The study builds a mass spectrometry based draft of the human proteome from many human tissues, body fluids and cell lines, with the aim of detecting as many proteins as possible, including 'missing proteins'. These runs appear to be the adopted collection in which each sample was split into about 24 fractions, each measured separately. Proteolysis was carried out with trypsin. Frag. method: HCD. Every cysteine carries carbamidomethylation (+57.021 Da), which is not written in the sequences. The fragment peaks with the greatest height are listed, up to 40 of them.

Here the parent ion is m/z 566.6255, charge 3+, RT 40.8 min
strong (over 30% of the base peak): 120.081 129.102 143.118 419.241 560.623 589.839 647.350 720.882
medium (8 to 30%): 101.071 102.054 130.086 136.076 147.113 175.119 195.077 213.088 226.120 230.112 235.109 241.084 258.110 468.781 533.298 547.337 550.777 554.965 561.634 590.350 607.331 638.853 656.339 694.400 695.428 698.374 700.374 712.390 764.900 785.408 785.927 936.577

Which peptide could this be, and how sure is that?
{"QEFDLENKFKPFR": 0.99}

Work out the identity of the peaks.
101.07 -> a1, 102.05 -> imm E, 120.08 -> imm F, 175.12 -> y1, 230.11 -> a2, 241.08 -> b2-NH3, 258.11 -> b2, 419.24 -> y3, 468.78 -> y7++, 533.30 -> y8++, 547.34 -> y4, 560.62 -> precursor-H2O+++, 589.84 -> y9++, 647.35 -> y10++, 694.40 -> y5, 720.88 -> y11++, 785.41 -> y12++

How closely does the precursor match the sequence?
Referenced to the computed m/z of 566.6264, the error is -1.6 ppm.

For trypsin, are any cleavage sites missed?
After K8; 1 in total.